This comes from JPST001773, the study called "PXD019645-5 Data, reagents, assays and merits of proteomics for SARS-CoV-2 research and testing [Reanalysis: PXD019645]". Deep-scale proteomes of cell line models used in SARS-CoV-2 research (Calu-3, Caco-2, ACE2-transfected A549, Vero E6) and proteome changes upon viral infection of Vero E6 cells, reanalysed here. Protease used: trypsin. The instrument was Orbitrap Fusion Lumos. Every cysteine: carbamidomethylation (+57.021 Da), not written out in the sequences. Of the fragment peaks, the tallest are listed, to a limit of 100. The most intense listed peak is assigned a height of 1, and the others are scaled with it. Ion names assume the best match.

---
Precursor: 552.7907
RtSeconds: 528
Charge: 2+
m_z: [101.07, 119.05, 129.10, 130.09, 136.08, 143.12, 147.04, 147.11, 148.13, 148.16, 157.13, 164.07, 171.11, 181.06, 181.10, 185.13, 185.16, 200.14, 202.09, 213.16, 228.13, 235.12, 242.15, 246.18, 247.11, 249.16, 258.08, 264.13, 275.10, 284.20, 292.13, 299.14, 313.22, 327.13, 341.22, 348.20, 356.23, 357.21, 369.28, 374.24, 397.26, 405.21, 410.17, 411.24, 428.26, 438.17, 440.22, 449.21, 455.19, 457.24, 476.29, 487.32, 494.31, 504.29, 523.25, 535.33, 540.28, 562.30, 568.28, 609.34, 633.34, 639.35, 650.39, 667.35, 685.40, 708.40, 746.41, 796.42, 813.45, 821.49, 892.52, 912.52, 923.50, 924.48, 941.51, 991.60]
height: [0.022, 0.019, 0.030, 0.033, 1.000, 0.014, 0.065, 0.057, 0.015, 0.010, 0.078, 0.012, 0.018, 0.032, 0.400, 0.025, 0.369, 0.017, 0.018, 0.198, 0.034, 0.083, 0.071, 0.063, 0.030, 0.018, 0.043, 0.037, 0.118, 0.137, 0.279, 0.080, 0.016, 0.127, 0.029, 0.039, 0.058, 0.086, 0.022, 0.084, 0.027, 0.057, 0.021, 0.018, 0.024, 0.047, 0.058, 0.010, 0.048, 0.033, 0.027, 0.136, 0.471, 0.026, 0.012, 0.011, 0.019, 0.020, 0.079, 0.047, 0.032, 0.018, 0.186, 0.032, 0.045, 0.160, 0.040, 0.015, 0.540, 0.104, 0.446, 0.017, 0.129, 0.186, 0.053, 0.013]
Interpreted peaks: 147.11 y1 +K | 246.18 y2 +V | 374.24 y3 +Q | 487.32 y4 +L | 650.39 y5 +Y | 813.45 y6 +Y | 941.51 y7 +Q | 292.13 b2 +YQ | 455.19 b3 +Y | 129.10 y1-H2O | 130.09 y1-NH3 | 356.23 y3-H2O | 357.21 y3-NH3 | 796.42 y6-NH3 | 924.48 y7-NH3 | 275.10 b2-NH3 | 438.17 b3-NH3 | 264.13 a2 | 200.14 int(QV-CO) | 228.13 int(QV) | 242.15 int(LQ) | 299.14 int(YY-CO) | 327.13 int(YY) | 341.22 int(LQV) | 405.21 int(YLQ) | 440.22 int(YYL) | 568.28 int(QYYL) | 101.07 immonium Q | 136.08 immonium Y
Proposed peptide: YQYYLQVK
Probability correct: 99%
Mods: none
Formula: C54H77N11O14
Precursor error: +1.5 ppm
Matched intensity: 51%
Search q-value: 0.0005
Further peaks fit a co-eluting peptide: LVAIVDPHIK, charge 2, m/z 552.84; its peaks: 213.16 b2 | 284.20 b3 | 494.31 y4 | 609.34 y5 | 708.40 y6 | 821.49 y7 | 892.52 y8